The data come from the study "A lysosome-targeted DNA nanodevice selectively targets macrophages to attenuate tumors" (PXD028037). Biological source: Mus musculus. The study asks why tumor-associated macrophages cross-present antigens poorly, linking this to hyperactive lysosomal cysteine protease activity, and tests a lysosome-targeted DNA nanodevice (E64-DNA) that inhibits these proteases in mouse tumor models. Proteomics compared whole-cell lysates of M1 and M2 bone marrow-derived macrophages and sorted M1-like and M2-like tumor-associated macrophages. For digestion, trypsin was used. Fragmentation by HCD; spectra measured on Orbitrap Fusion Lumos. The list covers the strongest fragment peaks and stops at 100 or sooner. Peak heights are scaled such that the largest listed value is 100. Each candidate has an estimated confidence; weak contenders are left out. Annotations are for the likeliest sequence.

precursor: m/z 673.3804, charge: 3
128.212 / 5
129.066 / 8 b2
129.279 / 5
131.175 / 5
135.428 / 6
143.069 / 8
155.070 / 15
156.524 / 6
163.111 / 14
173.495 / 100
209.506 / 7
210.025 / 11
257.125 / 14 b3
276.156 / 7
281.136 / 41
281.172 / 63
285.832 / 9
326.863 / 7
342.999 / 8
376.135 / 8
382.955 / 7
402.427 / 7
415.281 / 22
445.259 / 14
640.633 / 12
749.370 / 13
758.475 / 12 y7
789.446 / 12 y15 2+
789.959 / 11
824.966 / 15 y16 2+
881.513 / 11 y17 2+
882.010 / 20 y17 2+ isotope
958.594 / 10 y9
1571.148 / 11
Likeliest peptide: GAQLAAENLGISLASLLLNK with a sodium ion in place of a proton (+21.982 Da) (unlocalised)
Conf.: toss-up
Neutral mass: 2017.119 Da